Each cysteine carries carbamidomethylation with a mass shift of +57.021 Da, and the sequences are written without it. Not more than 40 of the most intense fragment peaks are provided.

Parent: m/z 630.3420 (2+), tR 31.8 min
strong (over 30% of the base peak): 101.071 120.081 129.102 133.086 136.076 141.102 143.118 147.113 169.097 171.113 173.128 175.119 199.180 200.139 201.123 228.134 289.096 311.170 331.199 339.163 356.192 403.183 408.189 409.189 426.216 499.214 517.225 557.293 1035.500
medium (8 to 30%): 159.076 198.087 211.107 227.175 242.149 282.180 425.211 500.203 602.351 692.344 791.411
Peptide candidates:
  GLSADTIASLPSK 75%
Precursor neutral mass: 1258.669 Da
Fragment annotation: 129.102 [y1-H2O] | 143.118 [a2] | 147.113 [y1] | 171.113 [b2] | 311.170 [b4-H2O] | 331.199 [y3] | 602.351 [y6]

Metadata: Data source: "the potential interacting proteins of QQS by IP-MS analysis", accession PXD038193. The material is from Arabidopsis thaliana. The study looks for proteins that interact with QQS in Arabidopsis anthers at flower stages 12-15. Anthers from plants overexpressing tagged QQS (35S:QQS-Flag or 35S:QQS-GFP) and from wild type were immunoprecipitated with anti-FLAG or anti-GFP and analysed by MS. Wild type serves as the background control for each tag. Peptides were generated by digestion with trypsin. Setup: LTQ, HCD.